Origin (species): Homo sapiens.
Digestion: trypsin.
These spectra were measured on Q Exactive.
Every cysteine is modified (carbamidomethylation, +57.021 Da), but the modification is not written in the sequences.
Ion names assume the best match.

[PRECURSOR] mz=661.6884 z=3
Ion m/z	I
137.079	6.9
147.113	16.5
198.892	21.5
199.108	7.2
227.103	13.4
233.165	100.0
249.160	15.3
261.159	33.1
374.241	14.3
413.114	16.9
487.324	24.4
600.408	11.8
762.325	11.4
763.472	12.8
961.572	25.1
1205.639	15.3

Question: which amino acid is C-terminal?
K = lysine.

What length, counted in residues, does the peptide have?
Number of residues: 16.

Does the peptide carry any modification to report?
Modifications to report: none.

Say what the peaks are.
- y1 +K, 147.113
- y3 +NI, 374.241
- y4 +L, 487.324
- y5 +I, 600.408
- y6 +Y, 763.472
- y8 +PT, 961.572
- y10 +DE, 1205.639
- b2 +FL, 261.159
- a2, 233.165
- int. PT, 199.108
- int. PE, 227.103

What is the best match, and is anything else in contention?
- FLYPEKDEPTYILNIK: confident, 99%

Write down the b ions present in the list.
b2.